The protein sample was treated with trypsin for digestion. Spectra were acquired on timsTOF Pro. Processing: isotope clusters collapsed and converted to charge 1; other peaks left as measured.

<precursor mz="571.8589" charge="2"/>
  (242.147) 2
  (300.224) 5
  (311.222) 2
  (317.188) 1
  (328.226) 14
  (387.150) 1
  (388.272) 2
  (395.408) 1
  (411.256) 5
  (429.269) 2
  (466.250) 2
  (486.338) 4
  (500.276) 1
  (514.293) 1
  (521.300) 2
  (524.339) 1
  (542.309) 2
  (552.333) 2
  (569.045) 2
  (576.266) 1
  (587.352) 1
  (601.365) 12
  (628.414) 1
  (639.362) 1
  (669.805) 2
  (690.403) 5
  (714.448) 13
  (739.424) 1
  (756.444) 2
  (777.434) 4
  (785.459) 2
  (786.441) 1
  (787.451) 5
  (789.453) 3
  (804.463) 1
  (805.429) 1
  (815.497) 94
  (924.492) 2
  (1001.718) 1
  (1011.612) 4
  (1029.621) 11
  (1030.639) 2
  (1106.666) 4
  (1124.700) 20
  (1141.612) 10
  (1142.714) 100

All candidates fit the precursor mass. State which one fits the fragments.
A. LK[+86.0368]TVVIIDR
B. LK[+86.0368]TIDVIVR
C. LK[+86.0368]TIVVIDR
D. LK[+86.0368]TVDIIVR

B

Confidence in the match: highly likely
What each peak is: 300.224 (a2+), 328.226 (b2+), 411.256 (b3-H2O+), 429.269 (b3+), 486.338 (y4+), 524.339 (b4-H2O+), 601.365 (y5+), 639.362 (b5-H2O+), 714.448 (y6+), 739.424 (b6-NH3+), 756.444 (b6+), 815.497 (y7+), 1011.612 (y8-H2O+), 1029.621 (y8+), 1142.714 (p+)